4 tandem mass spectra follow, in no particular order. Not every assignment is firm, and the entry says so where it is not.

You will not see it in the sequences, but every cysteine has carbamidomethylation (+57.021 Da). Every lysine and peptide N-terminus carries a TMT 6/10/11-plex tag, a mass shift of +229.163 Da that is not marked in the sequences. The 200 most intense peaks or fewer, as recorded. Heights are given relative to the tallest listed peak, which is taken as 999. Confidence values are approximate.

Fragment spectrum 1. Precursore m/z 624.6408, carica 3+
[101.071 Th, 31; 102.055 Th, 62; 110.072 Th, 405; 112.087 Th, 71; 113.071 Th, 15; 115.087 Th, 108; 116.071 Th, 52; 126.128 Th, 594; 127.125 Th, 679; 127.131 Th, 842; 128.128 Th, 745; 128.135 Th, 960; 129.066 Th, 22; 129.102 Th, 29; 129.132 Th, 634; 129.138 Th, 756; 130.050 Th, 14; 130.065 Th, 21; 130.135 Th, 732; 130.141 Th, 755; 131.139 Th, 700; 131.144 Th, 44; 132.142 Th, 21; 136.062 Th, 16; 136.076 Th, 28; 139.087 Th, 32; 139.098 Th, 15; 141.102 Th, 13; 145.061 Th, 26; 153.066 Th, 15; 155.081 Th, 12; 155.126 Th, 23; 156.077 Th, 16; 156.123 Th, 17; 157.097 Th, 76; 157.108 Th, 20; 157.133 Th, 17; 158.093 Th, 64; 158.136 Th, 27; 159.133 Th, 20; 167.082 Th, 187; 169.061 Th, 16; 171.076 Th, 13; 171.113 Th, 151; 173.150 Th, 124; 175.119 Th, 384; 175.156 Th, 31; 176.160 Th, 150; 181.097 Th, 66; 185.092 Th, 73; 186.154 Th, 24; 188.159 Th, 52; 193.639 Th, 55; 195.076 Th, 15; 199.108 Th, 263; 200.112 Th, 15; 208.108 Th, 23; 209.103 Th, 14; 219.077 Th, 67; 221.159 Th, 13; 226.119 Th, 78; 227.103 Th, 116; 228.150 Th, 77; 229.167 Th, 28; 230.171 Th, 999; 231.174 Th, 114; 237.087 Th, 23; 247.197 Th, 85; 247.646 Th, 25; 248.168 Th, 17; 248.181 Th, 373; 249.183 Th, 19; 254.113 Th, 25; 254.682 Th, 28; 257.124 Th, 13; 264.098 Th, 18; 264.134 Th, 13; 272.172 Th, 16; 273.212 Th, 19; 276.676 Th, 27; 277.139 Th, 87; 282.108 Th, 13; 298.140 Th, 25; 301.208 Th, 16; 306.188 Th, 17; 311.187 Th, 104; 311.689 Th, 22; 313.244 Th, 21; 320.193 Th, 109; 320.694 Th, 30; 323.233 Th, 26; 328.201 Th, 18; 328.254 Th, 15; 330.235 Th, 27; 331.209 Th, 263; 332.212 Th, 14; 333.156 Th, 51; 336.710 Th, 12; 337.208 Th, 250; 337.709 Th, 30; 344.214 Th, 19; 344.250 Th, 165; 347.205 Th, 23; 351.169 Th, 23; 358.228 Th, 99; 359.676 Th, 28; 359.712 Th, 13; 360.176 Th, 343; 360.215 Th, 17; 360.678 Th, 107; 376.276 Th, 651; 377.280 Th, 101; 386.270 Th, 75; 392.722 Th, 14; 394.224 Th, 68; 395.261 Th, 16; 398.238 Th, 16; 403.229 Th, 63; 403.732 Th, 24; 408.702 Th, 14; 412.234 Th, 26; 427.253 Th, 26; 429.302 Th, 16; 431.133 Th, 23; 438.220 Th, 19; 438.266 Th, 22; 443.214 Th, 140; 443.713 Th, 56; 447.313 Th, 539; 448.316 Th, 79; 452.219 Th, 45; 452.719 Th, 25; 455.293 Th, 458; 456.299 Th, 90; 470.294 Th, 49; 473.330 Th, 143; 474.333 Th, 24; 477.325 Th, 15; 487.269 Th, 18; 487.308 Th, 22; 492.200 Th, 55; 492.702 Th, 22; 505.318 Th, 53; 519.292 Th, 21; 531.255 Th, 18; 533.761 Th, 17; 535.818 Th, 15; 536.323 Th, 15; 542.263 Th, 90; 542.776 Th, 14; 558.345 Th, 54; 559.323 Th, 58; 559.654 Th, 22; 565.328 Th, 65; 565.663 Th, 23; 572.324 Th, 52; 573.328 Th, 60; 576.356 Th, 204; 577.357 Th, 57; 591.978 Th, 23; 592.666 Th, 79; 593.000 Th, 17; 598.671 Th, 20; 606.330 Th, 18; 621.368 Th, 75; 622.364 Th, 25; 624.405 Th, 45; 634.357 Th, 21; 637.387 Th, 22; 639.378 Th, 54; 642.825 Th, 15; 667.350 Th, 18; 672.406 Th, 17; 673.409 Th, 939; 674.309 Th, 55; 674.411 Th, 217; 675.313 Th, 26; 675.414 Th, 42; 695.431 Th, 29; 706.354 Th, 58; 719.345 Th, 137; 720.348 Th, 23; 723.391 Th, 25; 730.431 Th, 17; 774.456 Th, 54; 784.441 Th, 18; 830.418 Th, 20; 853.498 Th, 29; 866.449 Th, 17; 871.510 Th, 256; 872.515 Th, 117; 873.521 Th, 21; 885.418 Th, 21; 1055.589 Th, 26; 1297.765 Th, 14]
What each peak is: Imm-E at 102.055; Imm-R-NH3 at 112.087; tag reporter at 126.128; tag reporter at 127.125; tag reporter at 127.131; tag reporter at 128.128; tag reporter at 128.135; tag reporter at 129.132; tag reporter at 129.138; tag reporter at 130.135; tag reporter at 130.141; tag reporter at 131.139; tag reporter at 131.144; tag reporter M+1 at 132.142; int(PS-CO) at 157.097; int(PS-H2O) at 167.082; int(PT-CO) at 171.113; int(PT-H2O) at 181.097; int(PS) at 185.092; b(1)++ at 193.639; int(PT) at 199.108; int(PT) M+1 at 200.112; int(PE) at 227.103; b(2)-H3PO4++ at 228.150; intact tag at 230.171; intact tag M+1 at 231.174; b(3)-H3PO4++ at 276.676; b(2)++ at 277.139; int(PEA) at 298.140; b(4)-H3PO4++ at 320.193; b(4)-H3PO4++ M+1 at 320.694; y(4)-H2O++ at 328.201; y(4)++ at 337.208; y(4)++ M+1 at 337.709; b(4)-H2O++ at 360.176; b(4)-H2O++ M+1 at 360.678; y(1) at 376.276; y(1) M+1 at 377.280; b(1) at 386.270; b(5)-H2O++ at 408.702; y(6)-H2O++ at 427.253; y(2)-H2O at 429.302; y(2) at 447.313; y(2) M+1 at 448.316; b(6)-H3PO4++ at 452.219; b(6)-H3PO4++ M+1 at 452.719; b(2)-H3PO4 at 455.293; b(2)-H3PO4 M+1 at 456.299; b(6)-H2O++ at 492.200; b(6)-H2O++ M+1 at 492.702; y(8)-H3PO4++ at 519.292; y(3)-H2O at 558.345; y(3) at 576.356; y(3) M+1 at 577.357; precursor-H3PO4+++ at 591.978; b(4)-H3PO4 at 639.378; y(4) at 673.409; y(4) M+1 at 674.411; y(4) M+2 at 675.414; b(4)-H2O at 719.345; b(4)-H2O M+1 at 720.348; y(5) at 774.456; y(6)-H2O at 853.498; y(6) at 871.510; y(6) M+1 at 872.515; y(6) M+2 at 873.521
Leading candidate: RS(+79.97)PSPS(+79.97)PTPEAK
Estimated confidence: 0.55
Alternative assignments: RS(+79.97)PS(+79.97)PSPTPEAK (prob. 0.40)

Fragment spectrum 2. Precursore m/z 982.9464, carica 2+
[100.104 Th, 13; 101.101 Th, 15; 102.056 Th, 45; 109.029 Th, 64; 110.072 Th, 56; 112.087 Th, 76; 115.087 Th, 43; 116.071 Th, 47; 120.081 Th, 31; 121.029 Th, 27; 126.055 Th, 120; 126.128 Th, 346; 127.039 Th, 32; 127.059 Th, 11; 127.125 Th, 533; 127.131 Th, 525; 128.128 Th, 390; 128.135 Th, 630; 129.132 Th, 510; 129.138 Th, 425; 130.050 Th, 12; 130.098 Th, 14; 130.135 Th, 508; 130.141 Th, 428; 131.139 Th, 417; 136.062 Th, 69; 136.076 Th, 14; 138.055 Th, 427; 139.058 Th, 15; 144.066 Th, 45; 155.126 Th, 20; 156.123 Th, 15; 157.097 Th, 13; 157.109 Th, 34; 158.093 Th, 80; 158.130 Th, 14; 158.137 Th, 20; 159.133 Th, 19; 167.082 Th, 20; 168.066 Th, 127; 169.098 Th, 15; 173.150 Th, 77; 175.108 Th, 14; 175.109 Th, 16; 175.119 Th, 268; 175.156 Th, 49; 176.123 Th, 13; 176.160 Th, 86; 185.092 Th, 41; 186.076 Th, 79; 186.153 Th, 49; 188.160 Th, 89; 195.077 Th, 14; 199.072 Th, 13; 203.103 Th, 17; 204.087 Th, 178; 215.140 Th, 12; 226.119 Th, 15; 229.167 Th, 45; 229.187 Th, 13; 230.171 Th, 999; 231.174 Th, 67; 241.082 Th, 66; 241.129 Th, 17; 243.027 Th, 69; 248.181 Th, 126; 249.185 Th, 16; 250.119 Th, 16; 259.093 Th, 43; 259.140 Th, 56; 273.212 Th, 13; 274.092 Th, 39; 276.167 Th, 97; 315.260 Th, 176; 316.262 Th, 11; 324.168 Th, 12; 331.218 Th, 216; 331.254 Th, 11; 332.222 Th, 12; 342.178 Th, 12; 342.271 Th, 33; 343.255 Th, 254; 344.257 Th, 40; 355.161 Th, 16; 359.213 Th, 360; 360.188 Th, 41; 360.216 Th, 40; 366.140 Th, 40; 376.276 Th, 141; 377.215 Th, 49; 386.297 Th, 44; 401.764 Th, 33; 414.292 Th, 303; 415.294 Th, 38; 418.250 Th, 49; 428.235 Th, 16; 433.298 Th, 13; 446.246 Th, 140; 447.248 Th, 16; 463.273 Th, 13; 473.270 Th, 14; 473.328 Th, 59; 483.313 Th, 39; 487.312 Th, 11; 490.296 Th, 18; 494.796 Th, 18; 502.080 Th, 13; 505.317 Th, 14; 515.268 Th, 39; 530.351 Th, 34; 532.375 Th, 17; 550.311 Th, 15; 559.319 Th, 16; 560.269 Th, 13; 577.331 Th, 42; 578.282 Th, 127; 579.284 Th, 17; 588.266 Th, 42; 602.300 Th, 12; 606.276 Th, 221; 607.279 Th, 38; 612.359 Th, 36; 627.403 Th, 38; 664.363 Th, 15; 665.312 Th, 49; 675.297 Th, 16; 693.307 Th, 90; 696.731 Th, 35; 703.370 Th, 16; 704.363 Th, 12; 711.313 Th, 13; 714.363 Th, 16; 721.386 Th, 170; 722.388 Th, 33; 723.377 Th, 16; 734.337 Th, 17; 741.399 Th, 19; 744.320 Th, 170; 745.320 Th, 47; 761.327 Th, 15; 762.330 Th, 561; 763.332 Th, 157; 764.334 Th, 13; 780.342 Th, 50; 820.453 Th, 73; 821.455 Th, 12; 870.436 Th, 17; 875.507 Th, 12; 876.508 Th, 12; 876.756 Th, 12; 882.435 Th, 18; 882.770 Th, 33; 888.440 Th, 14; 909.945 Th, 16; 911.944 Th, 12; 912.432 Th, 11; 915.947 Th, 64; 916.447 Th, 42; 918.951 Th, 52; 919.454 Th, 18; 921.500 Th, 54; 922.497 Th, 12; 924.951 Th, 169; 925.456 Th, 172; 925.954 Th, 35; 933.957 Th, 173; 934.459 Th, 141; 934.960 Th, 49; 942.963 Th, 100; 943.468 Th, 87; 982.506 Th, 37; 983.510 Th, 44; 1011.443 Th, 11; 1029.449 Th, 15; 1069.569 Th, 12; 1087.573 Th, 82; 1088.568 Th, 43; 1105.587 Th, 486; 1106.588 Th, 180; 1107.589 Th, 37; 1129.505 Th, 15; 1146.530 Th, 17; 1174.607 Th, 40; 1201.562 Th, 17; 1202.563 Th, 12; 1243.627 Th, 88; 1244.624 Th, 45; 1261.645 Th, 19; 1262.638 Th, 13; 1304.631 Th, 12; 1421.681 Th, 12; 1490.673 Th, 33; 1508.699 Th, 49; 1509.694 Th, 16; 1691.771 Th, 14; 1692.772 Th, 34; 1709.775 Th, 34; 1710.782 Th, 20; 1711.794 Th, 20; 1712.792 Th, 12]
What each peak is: Imm-E at 102.056; Imm-R-NH3 at 112.087; tag reporter at 126.128; tag reporter at 127.125; tag reporter at 127.131; tag reporter at 128.128; tag reporter at 128.135; tag reporter at 129.132; tag reporter at 129.138; tag reporter at 130.135; tag reporter at 130.141; tag reporter at 131.139; int(VG) at 157.097; y(1)-H2O at 157.109; y(1)-NH3 at 158.093; int(PS-H2O) at 167.082; int(TT-CO) at 175.108; y(1) at 175.119; y(1) M+1 at 176.123; int(PS) at 185.092; int(TT) at 203.103; int(LT) at 215.140; intact tag at 230.171; intact tag M+1 at 231.174; y(2)-NH3 at 259.140; y(2) at 276.167; a(1) at 331.218; a(1) M+1 at 332.222; b(1) at 359.213; y(3)-NH3 at 360.188; b(1) M+1 at 360.216; y(3) at 377.215; a(2) at 418.250; b(2)-H2O at 428.235; b(2) at 446.246; b(2) M+1 at 447.248; y(4)-NH3 at 473.270; y(4) at 490.296; y(5)-H2O at 559.319; y(5) at 577.331; a(3) at 578.282; a(3) M+1 at 579.284; b(3)-H2O at 588.266; b(3) at 606.276; b(3) M+1 at 607.279; y(6) at 664.363; a(4) at 665.312; b(4)-H2O at 675.297; b(4) at 693.307; y(7)-H2O at 703.370; y(7)-NH3 at 704.363; y(7) at 721.386; y(7) M+1 at 722.388; b(5)-H3PO4 at 762.330; b(5)-H3PO4 M+1 at 763.332; b(5)-H3PO4 M+2 at 764.334; y(8) at 820.453; y(8) M+1 at 821.455; y(9) at 921.500; y(9) M+1 at 922.497; precursor-H3PO4++ at 933.957; precursor-H3PO4++ M+1 at 934.459; precursor-H3PO4++ M+2 at 934.960; y(11)-H2O at 1087.573; y(11)-H2O M+1 at 1088.568; y(11) at 1105.587; y(11) M+1 at 1106.588; y(11) M+2 at 1107.589; b(9)-H3PO4 at 1146.530; y(12)-H3PO4 at 1174.607; y(13)-H3PO4 at 1261.645; y(13)-H3PO4 M+1 at 1262.638; y(14)-H3PO4 at 1421.681; y(15)-H3PO4 at 1508.699; y(15)-H3PO4 M+1 at 1509.694
Leading candidate: ESCSS(+79.97)PSTVGSSLTTR
Estimated confidence: 0.90
Alternative assignments: ESCSSPS(+79.97)TVGSSLTTR (prob. 0.05)
Chemical formula: C72[13C]4H131N21[15N]O34PS | Share of listed intensity explained: 65% | Bond coverage: 14 of 15

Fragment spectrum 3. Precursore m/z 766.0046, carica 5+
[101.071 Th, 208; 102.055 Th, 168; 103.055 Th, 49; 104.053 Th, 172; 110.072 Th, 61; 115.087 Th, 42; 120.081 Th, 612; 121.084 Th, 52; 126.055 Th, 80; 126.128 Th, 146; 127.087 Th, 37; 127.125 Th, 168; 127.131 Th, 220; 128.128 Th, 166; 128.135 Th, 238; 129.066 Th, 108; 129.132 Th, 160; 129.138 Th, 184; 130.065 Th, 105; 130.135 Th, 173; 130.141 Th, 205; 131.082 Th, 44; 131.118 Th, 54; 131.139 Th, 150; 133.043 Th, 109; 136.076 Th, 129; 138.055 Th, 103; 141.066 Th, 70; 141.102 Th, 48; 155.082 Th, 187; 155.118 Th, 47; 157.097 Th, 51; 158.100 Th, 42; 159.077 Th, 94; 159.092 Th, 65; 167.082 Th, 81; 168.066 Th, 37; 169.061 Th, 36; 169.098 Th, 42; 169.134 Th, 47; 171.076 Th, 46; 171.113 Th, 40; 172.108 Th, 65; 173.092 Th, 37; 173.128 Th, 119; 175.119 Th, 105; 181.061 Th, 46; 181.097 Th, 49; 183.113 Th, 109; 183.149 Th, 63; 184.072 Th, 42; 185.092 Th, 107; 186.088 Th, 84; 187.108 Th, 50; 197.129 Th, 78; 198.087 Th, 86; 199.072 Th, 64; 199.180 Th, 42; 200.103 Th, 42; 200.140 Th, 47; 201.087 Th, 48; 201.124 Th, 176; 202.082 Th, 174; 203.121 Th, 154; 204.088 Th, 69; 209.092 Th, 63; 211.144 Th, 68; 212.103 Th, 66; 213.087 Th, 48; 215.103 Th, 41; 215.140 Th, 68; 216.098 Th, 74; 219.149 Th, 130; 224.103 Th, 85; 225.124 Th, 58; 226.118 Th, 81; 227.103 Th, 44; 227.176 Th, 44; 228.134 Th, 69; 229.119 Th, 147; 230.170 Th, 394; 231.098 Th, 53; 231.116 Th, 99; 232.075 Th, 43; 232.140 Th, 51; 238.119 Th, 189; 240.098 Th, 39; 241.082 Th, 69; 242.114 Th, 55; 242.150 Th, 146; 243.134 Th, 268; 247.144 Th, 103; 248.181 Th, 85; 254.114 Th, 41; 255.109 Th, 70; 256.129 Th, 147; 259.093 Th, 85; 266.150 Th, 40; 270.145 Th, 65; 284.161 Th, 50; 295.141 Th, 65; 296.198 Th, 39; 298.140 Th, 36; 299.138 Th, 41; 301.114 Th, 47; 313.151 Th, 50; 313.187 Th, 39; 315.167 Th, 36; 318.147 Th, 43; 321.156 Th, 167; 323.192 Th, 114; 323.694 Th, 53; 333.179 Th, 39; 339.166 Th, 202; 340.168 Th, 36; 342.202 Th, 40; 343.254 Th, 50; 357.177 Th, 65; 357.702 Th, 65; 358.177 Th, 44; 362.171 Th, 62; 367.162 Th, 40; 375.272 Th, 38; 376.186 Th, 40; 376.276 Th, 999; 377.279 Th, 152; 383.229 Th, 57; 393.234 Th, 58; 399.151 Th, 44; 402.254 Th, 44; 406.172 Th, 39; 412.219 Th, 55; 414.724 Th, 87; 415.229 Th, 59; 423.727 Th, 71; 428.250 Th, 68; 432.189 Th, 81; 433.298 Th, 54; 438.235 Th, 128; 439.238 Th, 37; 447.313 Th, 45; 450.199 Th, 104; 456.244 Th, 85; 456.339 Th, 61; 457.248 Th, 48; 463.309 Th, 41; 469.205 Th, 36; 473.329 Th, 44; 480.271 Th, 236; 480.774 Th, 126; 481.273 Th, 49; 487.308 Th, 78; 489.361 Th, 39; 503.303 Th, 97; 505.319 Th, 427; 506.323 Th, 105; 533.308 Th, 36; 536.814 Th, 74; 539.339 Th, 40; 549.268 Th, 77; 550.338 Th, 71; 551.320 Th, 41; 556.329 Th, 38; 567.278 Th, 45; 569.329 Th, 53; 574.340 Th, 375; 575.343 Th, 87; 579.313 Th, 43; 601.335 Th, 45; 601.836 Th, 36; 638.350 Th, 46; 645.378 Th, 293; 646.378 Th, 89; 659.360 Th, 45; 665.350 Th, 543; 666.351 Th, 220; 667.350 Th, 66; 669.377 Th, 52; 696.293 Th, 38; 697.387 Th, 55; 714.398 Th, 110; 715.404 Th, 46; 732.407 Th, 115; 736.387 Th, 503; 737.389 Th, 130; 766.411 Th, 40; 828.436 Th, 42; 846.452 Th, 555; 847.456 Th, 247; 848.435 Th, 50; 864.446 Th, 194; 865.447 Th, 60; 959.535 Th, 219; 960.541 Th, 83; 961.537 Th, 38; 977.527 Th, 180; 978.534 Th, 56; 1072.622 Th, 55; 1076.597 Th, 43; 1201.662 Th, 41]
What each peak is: no ion series assigned
Leading candidate: not identified

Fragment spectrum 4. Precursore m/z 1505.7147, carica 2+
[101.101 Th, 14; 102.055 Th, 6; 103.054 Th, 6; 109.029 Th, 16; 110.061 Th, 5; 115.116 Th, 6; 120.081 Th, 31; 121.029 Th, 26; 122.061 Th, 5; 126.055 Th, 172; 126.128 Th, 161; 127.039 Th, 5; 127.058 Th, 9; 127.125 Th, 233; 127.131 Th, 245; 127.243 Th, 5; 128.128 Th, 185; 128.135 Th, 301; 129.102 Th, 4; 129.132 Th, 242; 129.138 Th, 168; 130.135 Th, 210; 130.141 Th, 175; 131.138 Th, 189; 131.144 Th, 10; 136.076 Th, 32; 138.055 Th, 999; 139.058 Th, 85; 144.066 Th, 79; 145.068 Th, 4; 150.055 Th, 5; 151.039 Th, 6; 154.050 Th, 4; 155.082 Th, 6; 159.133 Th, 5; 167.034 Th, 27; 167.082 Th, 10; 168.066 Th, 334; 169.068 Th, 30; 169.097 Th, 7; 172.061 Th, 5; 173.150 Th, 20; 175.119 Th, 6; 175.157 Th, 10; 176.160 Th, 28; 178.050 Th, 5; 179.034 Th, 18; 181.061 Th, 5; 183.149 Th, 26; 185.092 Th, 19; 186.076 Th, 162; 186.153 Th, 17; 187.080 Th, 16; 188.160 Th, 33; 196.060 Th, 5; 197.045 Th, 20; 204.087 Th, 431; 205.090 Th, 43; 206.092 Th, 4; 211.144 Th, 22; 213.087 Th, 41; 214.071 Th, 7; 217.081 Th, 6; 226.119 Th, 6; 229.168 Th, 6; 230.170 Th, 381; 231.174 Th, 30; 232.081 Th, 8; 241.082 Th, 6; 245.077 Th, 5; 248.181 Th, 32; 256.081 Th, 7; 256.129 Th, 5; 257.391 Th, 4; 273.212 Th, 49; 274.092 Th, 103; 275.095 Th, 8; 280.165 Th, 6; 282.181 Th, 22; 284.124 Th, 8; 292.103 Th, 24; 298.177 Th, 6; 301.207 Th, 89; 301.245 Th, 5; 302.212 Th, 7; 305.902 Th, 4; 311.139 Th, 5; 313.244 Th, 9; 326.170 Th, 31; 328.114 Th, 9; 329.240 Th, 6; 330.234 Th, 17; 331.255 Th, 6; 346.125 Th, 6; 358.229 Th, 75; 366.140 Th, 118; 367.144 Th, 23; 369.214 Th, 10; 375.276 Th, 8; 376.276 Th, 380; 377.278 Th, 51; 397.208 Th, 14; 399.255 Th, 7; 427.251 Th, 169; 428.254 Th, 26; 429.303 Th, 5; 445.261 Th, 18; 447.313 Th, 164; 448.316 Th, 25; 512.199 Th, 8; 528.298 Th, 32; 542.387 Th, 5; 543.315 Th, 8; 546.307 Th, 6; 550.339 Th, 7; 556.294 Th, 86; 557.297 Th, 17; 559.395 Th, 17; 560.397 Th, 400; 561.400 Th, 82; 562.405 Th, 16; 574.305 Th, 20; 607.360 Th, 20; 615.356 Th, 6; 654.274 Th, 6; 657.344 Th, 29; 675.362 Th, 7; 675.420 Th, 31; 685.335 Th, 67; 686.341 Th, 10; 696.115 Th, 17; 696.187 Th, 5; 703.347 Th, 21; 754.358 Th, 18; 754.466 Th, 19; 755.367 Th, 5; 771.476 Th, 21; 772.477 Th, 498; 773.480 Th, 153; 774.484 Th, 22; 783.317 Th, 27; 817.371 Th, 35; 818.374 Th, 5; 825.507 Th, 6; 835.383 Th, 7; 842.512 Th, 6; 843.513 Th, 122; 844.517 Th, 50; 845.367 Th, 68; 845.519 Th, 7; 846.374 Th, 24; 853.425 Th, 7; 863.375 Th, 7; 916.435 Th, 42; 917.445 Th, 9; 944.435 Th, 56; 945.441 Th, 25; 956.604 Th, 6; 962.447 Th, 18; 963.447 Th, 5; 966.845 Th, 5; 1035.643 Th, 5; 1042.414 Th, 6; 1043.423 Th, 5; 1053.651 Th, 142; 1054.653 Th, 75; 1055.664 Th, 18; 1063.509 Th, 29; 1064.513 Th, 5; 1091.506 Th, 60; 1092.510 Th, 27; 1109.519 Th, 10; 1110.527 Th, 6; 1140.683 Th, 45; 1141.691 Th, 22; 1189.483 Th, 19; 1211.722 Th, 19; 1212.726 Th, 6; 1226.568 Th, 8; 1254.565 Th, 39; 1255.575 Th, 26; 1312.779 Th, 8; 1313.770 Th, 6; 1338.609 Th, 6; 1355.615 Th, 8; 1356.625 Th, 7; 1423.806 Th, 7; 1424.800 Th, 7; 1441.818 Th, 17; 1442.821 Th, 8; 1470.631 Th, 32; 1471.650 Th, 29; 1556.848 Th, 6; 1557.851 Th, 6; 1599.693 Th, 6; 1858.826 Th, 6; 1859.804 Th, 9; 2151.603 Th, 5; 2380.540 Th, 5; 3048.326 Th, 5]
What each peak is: no ion series assigned
Leading candidate: no reliable match

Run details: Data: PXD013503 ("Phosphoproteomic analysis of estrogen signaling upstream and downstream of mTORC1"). Sample species: Homo sapiens. Data acquired on Q Exactive.